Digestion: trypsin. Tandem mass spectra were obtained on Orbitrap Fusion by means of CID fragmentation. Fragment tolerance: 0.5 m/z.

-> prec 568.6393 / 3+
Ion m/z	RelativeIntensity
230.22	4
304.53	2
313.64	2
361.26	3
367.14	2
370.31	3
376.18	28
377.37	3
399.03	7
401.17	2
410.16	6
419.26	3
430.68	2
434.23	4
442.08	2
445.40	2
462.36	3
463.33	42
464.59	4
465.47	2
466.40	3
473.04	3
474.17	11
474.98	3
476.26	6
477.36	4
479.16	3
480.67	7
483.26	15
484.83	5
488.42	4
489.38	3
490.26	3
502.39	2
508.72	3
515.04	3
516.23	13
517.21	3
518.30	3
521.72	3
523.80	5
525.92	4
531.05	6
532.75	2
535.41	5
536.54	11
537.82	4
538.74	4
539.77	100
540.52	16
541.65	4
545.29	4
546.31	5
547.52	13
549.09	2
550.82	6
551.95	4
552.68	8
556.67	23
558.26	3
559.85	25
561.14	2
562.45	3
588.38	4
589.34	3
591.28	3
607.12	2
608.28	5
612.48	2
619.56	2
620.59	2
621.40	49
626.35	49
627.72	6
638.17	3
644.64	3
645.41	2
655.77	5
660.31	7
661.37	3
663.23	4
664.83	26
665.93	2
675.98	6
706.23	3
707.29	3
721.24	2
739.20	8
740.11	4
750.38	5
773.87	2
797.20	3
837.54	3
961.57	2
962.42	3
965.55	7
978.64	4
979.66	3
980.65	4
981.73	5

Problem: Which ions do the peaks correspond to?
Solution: 376.18 = y1, 463.33 = y2, 626.35 = y3, 663.23 = b4, 750.38 = b5, 483.26 = b7++, 539.77 = b8++, 621.40 = b9++, 474.17 = b7-H2O++, 664.83 = b10++ or y10++

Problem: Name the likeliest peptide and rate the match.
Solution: (+229.16)-M(+15.99)ASQSSQLYSK(+229.16) (confidence 0.99)

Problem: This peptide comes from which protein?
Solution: NAD(P) transhydrogenase, mitochondrial (PAPYR_8461, B0F474), residues 860 to 870.

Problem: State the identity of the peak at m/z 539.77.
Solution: Peak m/z 539.77 -> b8++: the first 8 residues (MASQSSQL), charge 2+.

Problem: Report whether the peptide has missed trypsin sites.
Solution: No missed cleavages.